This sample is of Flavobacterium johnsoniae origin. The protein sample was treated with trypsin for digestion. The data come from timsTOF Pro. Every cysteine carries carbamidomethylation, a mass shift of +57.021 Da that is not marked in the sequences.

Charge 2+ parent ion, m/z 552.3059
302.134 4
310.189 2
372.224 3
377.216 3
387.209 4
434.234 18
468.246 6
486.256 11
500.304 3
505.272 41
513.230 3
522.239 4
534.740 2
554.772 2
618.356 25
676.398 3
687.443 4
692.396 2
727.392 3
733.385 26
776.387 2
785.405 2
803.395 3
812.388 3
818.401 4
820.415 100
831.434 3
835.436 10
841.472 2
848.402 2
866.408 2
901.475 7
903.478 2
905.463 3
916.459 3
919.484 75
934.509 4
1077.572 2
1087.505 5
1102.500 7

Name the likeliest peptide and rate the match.
AIVSDIAGTTR, probability 99%

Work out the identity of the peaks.
y(3) (377.216) | y(4) (434.234) | y(5) (505.272) | y(6) (618.356) | y(7) (733.385) | y(8) (820.415) | y(9) (919.484) | b(5) (486.256) | b(8) (727.392) | y(8)-NH3 (803.395) | y(9)-H2O (901.475) | b(5)-H2O (468.246) | internal VSD (302.134)

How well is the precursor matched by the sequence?
Computed m/z 552.3064, giving -0.9 ppm error.

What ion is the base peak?
m/z 820.415 is labelled y(8), which refers to the last 8 residues (SDIAGTTR), charge 1+.

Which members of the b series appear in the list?
b5 and b8.